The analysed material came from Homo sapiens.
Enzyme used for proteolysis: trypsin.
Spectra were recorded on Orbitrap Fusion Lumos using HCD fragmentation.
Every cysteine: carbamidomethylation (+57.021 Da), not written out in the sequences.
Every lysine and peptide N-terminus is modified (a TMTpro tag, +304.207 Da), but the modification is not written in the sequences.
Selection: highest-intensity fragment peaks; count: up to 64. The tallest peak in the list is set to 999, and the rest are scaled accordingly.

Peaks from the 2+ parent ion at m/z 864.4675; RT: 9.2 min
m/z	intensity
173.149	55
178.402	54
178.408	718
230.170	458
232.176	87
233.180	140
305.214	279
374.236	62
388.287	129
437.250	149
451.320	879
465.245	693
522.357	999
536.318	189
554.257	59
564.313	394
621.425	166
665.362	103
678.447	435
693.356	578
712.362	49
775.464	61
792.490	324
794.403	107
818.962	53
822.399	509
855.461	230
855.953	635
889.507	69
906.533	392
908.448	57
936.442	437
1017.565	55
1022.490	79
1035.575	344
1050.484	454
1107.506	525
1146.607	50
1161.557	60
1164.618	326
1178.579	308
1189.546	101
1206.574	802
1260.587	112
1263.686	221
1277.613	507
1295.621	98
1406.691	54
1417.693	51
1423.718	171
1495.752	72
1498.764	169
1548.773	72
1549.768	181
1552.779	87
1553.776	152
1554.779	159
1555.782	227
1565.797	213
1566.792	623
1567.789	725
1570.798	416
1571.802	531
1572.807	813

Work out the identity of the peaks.
451.320	y1
522.357	y2
621.425	y3
678.447	y4
792.490	y5
906.533	y6
1035.575	y7
1164.618	y8
1263.686	y9
465.245	b1
564.313	b2
693.356	b3
822.399	b4
936.442	b5
1050.484	b6
1107.506	b7
1206.574	b8
1277.613	b9
775.464	y5-17
889.507	y6-17
1017.565	y7-18
1146.607	y8-18
1189.546	b8-17
1260.587	b9-17
437.250	a1
536.318	a2
665.362	a3
794.403	a4
908.448	a5
1022.490	a6
1178.579	a8
855.461	precursor-18^2
855.953	precursor-17^2
305.214	cleaved tag

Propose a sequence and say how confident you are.
CVEENNGVAK (very high)